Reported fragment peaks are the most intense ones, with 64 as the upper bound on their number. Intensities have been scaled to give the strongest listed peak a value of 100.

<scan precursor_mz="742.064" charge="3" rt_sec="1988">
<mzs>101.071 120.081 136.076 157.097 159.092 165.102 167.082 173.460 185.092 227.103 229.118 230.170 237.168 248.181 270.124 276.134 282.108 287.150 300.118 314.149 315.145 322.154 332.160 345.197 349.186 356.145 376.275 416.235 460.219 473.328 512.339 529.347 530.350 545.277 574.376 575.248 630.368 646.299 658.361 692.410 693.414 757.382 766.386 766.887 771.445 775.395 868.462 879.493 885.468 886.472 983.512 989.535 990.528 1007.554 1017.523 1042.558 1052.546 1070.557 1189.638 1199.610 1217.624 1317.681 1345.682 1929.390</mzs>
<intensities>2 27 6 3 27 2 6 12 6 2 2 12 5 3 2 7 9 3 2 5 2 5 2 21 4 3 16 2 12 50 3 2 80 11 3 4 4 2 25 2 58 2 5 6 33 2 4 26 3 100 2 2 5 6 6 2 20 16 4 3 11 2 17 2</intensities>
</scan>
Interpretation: (tmt)-N(deam)AELIDPSFQWYGPK(tmt)
Certainty: 0.99
Modifications: a TMT 6/10/11-plex tag on the N-terminus, deamidation on N1 and a TMT 6/10/11-plex tag on K15
Share of listed intensity explained: 90%
Backbone bonds with an ion: 13 of 14
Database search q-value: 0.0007
Protein match: Zona pellucida-binding protein 1 (ZPBP, Q9BS86)
Residues: 92-106
Protein's organism: Homo sapiens
Stretches of unproven order: P7-S8
Marked peaks: 376.275 is y1 | 473.328 is y2 | 237.168 is y2++ | 530.350 is y3 | 693.414 is y4 | 879.493 is y5 | 1007.554 is y6 | 345.197 is b1 | 416.235 is b2 | 545.277 is b3 | 658.361 is b4 | 771.445 is b5 | 886.472 is b6 | 1070.557 is b8 | 1217.624 is b9 | 1345.682 is b10 | 512.339 is y3-H2O | 990.528 is y6-NH3 | 775.395 is y11-NH3++ | 868.462 is b6-H2O | 1052.546 is b8-H2O | 1199.610 is b9-H2O | 630.368 is a4 | 1042.558 is a8 | 1189.638 is a9 | 1317.681 is a10 | 157.097 is PS-CO internal | 167.082 is PS-H2O internal | 185.092 is PS internal | 229.118 is ID internal | 276.134 is FQ internal | 282.108 is DPS-H2O internal | 287.150 is QW-CO internal | 300.118 is DPS internal | 314.149 is PSF-H2O internal | 315.145 is QW internal | 332.160 is PSF internal | 460.219 is PSFQ internal | 646.299 is PSFQW internal | 101.071 is immonium Q | 120.081 is immonium F | 136.076 is immonium Y | 159.092 is immonium W | 230.170 is intact tag

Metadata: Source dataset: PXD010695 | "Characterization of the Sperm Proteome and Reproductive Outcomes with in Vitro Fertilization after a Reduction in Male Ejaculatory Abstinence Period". The sample is from Homo sapiens. Enzyme used for proteolysis: trypsin. The measurements used Orbitrap Fusion as the mass spectrometer and HCD for fragmentation.